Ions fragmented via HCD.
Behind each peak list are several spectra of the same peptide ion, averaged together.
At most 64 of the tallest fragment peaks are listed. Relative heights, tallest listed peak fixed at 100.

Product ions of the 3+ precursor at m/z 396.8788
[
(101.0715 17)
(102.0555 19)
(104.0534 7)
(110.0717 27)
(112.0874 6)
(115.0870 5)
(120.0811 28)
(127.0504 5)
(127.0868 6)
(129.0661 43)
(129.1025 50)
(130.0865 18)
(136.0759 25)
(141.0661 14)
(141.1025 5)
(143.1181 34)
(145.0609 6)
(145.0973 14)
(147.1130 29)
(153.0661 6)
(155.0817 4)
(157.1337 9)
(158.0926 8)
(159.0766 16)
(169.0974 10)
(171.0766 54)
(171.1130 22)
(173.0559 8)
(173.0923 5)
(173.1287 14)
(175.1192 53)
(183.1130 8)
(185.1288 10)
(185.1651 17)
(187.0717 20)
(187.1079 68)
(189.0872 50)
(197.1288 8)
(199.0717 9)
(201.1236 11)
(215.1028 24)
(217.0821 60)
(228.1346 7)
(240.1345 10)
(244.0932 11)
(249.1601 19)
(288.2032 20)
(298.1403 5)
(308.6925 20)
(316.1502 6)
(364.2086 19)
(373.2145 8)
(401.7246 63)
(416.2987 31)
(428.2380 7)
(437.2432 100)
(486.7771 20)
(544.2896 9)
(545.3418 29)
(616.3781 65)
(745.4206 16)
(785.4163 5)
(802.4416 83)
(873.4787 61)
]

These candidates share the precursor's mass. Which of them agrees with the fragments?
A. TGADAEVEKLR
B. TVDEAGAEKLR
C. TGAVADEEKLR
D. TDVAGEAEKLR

Option D, TDVAGEAEKLR. b and y ions matched to peaks: 6 for A, 11 for B, 6 for C and 16 for D.

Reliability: 99%
Peak annotations: 101.07 is internal AG-CO; 102.06 is immonium E; 112.09 is immonium R-NH3; 129.07 is internal AG; 143.12 is internal VA-CO; 158.09 is y1-NH3; 159.08 is internal GE-CO; 171.11 is internal VA; 175.12 is y1; 187.07 is internal GE; 187.11 is internal DV-CO; 189.09 is a2; 199.07 is b2-H2O; 215.10 is internal DV; 217.08 is b2; 228.13 is internal VAG; 288.20 is y2; 298.14 is b3-H2O; 308.69 is y5^2+; 316.15 is b3; 364.21 is y6-H2O^2+; 373.21 is y6^2+; 401.72 is y7^2+; 416.30 is y3; 428.24 is y8-H2O^2+; 437.24 is y8^2+; 486.78 is y9^2+; 544.29 is y10^2+; 545.34 is y4; 616.38 is y5; 745.42 is y6; 785.42 is y7-NH3; 802.44 is y7; 873.48 is y8